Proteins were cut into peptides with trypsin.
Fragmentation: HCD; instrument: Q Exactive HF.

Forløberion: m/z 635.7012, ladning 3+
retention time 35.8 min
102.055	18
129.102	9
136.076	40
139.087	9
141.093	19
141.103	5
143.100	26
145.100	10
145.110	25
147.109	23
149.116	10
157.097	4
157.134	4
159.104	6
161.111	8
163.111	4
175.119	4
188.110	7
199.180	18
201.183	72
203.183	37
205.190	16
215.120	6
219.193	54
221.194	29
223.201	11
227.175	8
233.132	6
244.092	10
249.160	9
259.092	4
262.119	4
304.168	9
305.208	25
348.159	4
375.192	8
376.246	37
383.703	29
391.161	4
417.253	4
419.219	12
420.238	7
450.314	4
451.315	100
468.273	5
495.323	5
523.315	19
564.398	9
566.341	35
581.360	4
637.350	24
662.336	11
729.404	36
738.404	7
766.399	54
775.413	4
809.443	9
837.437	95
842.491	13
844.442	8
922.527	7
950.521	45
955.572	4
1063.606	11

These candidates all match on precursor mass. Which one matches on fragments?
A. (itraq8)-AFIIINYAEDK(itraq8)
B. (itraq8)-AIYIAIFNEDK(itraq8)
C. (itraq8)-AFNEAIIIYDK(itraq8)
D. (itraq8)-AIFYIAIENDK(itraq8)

Choose C, (itraq8)-AFNEAIIIYDK(itraq8).

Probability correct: 99%
Labelled peaks: 102.055: imm. E, 136.076: imm. Y, 199.180: internal II-CO, 227.175: internal II, 244.092: internal NE, 262.119: internal FN, 305.208: whole tag, 376.246: b1, 391.161: internal FNE, 451.315: y1, 495.323: a2, 523.315: b2, 566.341: y2, 729.404: y3, 738.404: a4, 766.399: b4, 809.443: a5, 837.437: b5, 842.491: y4, 922.527: a6, 950.521: b6, 955.572: y5, 1063.606: b7